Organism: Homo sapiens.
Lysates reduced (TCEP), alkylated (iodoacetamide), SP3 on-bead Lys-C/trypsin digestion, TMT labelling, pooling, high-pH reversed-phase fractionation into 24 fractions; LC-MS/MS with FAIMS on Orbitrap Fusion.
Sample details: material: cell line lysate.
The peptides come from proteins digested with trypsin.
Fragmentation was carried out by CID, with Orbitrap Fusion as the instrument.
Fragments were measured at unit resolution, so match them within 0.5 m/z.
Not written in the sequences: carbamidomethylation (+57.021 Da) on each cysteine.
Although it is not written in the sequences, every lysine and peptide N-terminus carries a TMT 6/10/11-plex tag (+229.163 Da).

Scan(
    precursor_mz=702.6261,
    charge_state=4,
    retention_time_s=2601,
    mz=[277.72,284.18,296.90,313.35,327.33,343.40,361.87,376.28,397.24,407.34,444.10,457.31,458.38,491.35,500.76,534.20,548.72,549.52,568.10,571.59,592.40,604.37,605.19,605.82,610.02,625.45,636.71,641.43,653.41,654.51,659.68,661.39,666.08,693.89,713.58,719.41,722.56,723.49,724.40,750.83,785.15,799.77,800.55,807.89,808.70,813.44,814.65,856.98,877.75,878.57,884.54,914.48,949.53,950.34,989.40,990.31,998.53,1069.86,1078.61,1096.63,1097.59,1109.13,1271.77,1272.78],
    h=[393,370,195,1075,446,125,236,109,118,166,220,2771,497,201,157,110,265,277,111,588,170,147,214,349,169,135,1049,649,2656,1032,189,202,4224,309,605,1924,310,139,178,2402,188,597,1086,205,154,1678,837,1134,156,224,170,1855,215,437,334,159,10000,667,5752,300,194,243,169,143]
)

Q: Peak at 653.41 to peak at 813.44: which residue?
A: Taking the difference yields 160.03, in agreement with cysteine (C) with carbamidomethylation, residue mass 160.03.

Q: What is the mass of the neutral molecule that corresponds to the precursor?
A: Take the m/z, subtract 1.00728, multiply what remains by 4, and you get 2806.475 Da.

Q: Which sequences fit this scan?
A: INPVCPADLVIDHSIQVDFNRR
Posterior probability: 99%
Lower-ranked matches: n/a

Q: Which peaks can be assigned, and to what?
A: y2-18 313.35, b2 457.31, b2+i 458.38, y14^3 571.59, y10^2 636.71, b4 653.41, b4+i 654.51, y17^3 666.08, y11^2 693.89, y18^3 719.41, y12^2 750.83, y13^2 799.77, b5 813.44, y15^2 914.48, y16^2 949.53, b8 1096.63, b8+i 1097.59

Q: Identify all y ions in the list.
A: y10, y11, y12, y13, y14, y15, y16, y17 and y18.

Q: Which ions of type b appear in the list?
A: b2, b4, b5 and b8.

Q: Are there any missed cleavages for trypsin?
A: n = 1; after R21.

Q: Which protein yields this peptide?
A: Cytoplasmic aconitate hydratase (ACO1, P21399), residues 114 to 135.